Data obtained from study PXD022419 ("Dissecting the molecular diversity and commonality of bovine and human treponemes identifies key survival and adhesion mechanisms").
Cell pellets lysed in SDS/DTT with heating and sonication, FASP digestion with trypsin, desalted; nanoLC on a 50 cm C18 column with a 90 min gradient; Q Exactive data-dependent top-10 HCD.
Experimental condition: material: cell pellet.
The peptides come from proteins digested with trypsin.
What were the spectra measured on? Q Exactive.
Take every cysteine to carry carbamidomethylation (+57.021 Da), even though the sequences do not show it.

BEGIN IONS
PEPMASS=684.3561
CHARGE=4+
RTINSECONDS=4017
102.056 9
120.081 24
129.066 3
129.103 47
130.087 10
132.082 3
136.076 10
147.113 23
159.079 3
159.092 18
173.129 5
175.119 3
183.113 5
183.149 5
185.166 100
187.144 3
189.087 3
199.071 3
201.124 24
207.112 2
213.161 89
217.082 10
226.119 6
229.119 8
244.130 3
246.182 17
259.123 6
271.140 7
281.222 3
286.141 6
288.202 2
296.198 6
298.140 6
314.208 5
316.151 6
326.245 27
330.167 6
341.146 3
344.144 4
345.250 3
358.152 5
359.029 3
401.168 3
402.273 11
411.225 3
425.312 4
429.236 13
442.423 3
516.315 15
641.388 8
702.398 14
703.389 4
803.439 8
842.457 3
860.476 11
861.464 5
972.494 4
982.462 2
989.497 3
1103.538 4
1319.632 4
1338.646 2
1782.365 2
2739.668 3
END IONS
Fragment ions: 147.113 = y1+ +K; 246.182 = y2+ +V; 345.250 = y3+ +V; 173.129 = y3++; 402.273 = y4+ +G; 516.315 = y5+ +N; 702.398 = y6+ +W; 803.439 = y7+ +T; 989.497 = y9+ +EG; 1103.538 = y10+ +N; 213.161 = b2+ +IV; 326.245 = b3+ +L; 425.312 = b4+ +V; 641.388 = b6+ +TD; 129.103 = y1-H2O+; 130.087 = y1-NH3+; 842.457 = y8-H2O+; 1319.632 = y12-H2O+; 982.462 = y18-NH3++; 185.166 = a2+; 159.079 = internal GT; 183.113 = internal VT-H2O; 189.087 = internal TD-CO; 199.071 = internal TD-H2O; 201.124 = internal VT; 217.082 = internal TD; 229.119 = internal DI; 244.130 = internal DK; 271.140 = internal NGV; 286.141 = internal DIG; 296.198 = internal LVT-H2O; 298.140 = internal VTD-H2O; 314.208 = internal LVT; 316.151 = internal VTD; 330.167 = internal TDI; 344.144 = internal DID; 358.152 = internal WNG; 401.168 = internal DIGD; 429.236 = internal LVTD; 102.056 = imm. E; 120.081 = imm. F; 159.092 = imm. W
Sequence: IVLVTDIGDIDDKSFNEGTWNGVVK
Match probability: 99%
Modifications: none
Formula: C122H192N30O41
Calculated monoisotopic mass: 2733.3861 Da
Error: +3.3 ppm
Explained intensity: 87%
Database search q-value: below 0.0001
From protein: BMP family ABC transporter substrate-binding protein (FUT82_12460, A0AAE6M7N3)
Precursor neutral mass: 2733.395 Da
Order taken from the database: I1-V2, T5-D6, I7-F15, E17-G18